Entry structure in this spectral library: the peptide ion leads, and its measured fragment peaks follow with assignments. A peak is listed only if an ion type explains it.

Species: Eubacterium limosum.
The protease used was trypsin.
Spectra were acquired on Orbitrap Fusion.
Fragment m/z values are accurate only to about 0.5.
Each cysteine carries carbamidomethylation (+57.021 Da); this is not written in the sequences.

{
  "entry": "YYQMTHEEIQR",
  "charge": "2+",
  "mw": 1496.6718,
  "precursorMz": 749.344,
  "masses": [740.00, 577.55, 811.39, 674.42, 912.47, 545.38, 667.81, 1043.50, 1171.72, 1044.53, 812.46, 299.20, 1082.53, 824.38],
  "heights": [100, 53, 38, 26, 25, 23, 21, 20, 14, 13, 9, 9, 9, 9],
  "label": ["p-H2O++", "y9-H2O++", "y6", "y5", "y7", "y4", "y10++", "y8", "y9", "y8 M+1", "y6 M+1", "a2", "b8", "b6"]
}
Est. probability: 0.99

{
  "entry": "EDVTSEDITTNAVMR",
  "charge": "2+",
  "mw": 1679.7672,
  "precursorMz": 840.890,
  "masses": [792.45, 691.40, 1020.54, 831.96, 1149.69, 1276.64, 889.34, 590.41, 1236.68, 793.41, 871.38, 1337.70, 405.24, 306.24, 990.33, 905.55, 1150.66, 1237.62],
  "heights": [100, 54, 43, 40, 39, 30, 27, 27, 26, 24, 23, 23, 23, 22, 20, 20, 19, 18],
  "label": ["y7", "y6", "y9", "p-H2O++", "y10", "b12", "b8", "y5", "y11", "y7 M+1", "b8-H2O", "y12", "y3", "y2", "b9", "y8", "y10 M+1", "y11 M+1"]
}
Est. probability: 0.99